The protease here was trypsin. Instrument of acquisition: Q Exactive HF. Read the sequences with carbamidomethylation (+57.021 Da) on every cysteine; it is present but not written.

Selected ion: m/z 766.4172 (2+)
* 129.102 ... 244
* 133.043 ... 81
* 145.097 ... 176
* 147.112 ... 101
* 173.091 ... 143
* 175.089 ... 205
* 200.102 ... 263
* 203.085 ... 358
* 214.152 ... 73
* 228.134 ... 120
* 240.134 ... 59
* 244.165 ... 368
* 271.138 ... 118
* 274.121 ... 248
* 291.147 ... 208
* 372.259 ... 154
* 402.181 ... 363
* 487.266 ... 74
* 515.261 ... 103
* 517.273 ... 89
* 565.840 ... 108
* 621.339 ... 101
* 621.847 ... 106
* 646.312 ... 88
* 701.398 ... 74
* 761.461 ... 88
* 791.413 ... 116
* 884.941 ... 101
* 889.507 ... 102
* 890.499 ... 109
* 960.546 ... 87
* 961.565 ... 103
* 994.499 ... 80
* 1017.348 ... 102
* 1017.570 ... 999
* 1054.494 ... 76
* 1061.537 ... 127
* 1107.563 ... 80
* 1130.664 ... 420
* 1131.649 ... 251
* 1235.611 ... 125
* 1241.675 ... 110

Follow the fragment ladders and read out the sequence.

Precursor m/z 766.4172 at 2+ works out to 1530.820 Da neutral mass.

y ions in order from the C-terminus, measured from water plus a proton (19.018):
y1 147.112: +128.094 = K
y2 244.165: +97.053 = P
y3 372.259: +128.094 = K
y 761.461: +389.202 = an unresolved gap
y 889.507: +128.046 = Q
y 960.546: +71.039 = A
y 1017.570: +57.024 = G
y 1130.664: +113.094 = L/I
Difference between MH+ and the last y ion: 401.16 = an unresolved gap

b ions: N-terminus first, starting mass one proton (1.007):
b2 203.085: +202.078 = possibly A + M, or D + S, or T + T
b3 274.121: +71.036 = A
b4 402.181: +128.060 = Q
b5 515.261: +113.080 = L/I

Combined: <202.078>AQLGAQ<389.202>KPK. These steps give only the mass of each gap. Mass does not tell L from I, so L stands for either.

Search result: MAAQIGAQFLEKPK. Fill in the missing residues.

202.078 Da is MA, whose residues add up to 202.078.
389.202 Da is FLE, whose residues add up to 389.195.
The peptide's calculated mass is 1530.823 Da.

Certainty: 0.99
Fragment ions: y1-H2O at 129.102; y1 at 147.112; a2 at 175.089; internal-AQ at 200.102; b2 at 203.085; y2 at 244.165; internal-AAQ at 271.138; b3 at 274.121; y3 at 372.259; b4 at 402.181; a5 at 487.266; b5 at 515.261; y10^2 at 565.840; y11-NH3^2 at 621.339; y6 at 761.461; y7 at 889.507; y8 at 960.546; y9 at 1017.570; y10 at 1130.664; y11-NH3 at 1241.675